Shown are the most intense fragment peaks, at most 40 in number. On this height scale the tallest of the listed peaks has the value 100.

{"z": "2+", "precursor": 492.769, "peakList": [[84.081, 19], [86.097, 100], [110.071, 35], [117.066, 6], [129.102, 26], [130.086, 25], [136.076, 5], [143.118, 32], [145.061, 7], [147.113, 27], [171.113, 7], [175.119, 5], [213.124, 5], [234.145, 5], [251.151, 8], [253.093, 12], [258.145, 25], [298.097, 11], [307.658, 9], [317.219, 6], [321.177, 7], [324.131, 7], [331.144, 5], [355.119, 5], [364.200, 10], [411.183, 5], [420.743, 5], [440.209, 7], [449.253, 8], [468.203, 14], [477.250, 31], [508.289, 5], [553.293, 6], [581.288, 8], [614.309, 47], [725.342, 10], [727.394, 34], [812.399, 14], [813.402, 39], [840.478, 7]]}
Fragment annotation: 147.113 is y1 +K; 317.219 is y3 +GI; 477.250 is y4 +C[Carbamidomethyl]; 614.309 is y5 +H; 307.658 is y5++; 727.394 is y6 +L; 364.200 is y6++; 840.478 is y7 +L; 420.743 is y7++; 449.253 is y8++ +G; 145.061 is b2 +SG; 258.145 is b3 +L; 508.289 is b5 +LH; 725.342 is b7 +C[Carbamidomethyl]G; 129.102 is y1-H2O; 130.086 is y1-NH3; 117.066 is a2; 143.118 is int. GL-CO; 171.113 is int. GL; 251.151 is int. LH; 298.097 is int. HC[Carbamidomethyl]; 331.144 is int. C[Carbamidomethyl]GI; 355.119 is int. HC[Carbamidomethyl]G; 411.183 is int. LHC[Carbamidomethyl]; 468.203 is int. LHC[Carbamidomethyl]G; 84.081 is imm(K-NH3); 86.097 is imm(L/I); 110.071 is imm(H)
Proposed peptide: SGLLHC[Carbamidomethyl]GIK
Match confidence: near certain
Mods: carbamidomethylation on C6
Molecular formula: C42H73N13O12S
Calculated monoisotopic mass: 983.5222 Da
Backbone bonds with an ion: 8 of 8
Precursor neutral mass: 983.523 Da

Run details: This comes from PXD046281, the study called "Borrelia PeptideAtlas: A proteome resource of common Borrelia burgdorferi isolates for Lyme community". Species: Borreliella burgdorferi.